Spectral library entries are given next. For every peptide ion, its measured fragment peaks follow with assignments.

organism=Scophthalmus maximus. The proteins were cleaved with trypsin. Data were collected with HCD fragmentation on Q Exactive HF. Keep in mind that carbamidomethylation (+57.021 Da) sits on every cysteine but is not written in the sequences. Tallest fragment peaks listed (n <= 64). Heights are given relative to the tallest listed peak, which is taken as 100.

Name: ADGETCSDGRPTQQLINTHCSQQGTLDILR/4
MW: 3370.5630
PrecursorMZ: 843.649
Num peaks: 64
110.071 6 Imm-H
111.166 6
111.204 8
111.241 6
141.066 16
159.076 24 a2
175.119 9 y1
187.071 56 b2
244.094 20 b3
284.089 7 internal DGE-H2O
288.120 8 internal GET
302.100 10 internal DGE
327.131 9
345.142 16 a4
355.125 12 b4-H2O
373.137 17 b4
401.290 18 y3
456.174 12 b5-H2O
474.185 7 b5
584.375 22
585.340 6
698.427 8
714.353 7 y12^2
751.117 7
787.474 24 y7
788.872 6
792.632 8
792.869 13
793.135 12
806.061 6
821.644 6
821.904 16 y14^2
828.640 7
830.879 6
834.916 14
835.121 13
835.403 12
839.156 10 p-H2O^4
839.397 14 p-NH3^4
839.652 12 p-NH3^4+i
846.113 27 y22^3
878.446 17 y15^2
884.453 20 y23^3
884.773 21
913.462 63 y24^3
915.530 12 y8
934.991 13 y16^2
935.481 11
961.127 16
961.448 6
961.791 14
966.807 73 y25^3
990.508 6 y17-NH3^2
994.492 9
1000.491 100 y26^3
1043.557 8
1043.839 12
1056.502 8
1057.484 6
1062.512 43 y28^3
1100.855 12 y29^3
1130.615 16 y10
1290.641 15 y11
1427.703 6 y12
P(correct): 0.99

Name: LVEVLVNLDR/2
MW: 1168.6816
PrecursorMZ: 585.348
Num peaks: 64
120.081 67
136.076 6
157.134 12
175.119 24 y1
183.113 7
185.130 28
185.165 86 a2
200.139 25
201.124 13
209.103 14
213.160 53 b2
228.135 32
229.118 12
235.107 8
254.151 6
256.166 24
280.141 37
300.158 11 y5-NH3^2
302.683 5
309.646 19
315.113 5
316.680 8
338.156 6
340.150 10
341.255 8
342.202 29 b3
345.225 4
353.217 5
357.177 18
361.199 6
369.249 13
373.222 11
413.276 5 a4
424.257 5
434.217 5
441.271 11 b4
481.231 5
505.290 6
517.273 23 y4
521.233 6
533.283 48
604.354 9
616.342 43 y5
618.280 46
632.352 85
652.362 9
658.272 5
675.302 77
687.378 47
729.425 59 y6
745.439 16
746.429 6
800.460 31
822.371 46
828.493 37 y7
913.552 11
931.493 18
937.398 41
940.526 4
957.537 100 y8
984.590 8
1008.441 29
1056.604 9 y9
1121.526 7
P(correct): 0.99